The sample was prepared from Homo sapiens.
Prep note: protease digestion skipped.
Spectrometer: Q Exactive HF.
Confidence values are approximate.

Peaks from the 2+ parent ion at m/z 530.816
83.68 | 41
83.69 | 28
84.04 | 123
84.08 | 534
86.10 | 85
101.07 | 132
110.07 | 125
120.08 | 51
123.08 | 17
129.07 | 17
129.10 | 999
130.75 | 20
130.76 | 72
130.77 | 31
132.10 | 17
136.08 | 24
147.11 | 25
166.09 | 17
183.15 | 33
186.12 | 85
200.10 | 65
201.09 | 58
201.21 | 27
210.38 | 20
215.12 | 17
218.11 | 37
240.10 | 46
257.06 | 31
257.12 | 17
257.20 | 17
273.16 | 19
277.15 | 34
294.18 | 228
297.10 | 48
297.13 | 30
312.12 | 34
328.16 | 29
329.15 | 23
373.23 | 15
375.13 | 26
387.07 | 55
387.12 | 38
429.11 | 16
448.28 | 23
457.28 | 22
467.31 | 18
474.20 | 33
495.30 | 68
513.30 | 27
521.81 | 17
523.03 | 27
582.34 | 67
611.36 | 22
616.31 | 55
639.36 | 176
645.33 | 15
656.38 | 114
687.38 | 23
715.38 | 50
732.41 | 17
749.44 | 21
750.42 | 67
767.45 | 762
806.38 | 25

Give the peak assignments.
{"y1": 166.09, "y2": 294.18, "b5": 495.30, "b6": 582.34, "b7": 639.36, "b8": 767.45, "b9(2+)": 448.28, "y2-NH3": 277.15, "b8-H2O": 749.44, "b8-NH3": 750.42, "a5": 467.31, "a7": 611.36, "p-H2O(2+)": 521.81, "internal-SGK": 273.16, "Imm-K-NH3": 84.08, "Imm-L/I": 86.10, "Imm-F": 120.08}

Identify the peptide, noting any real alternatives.
RAGPLSGKKF
Assignment confidence: confident, 98%
Competing matches: none found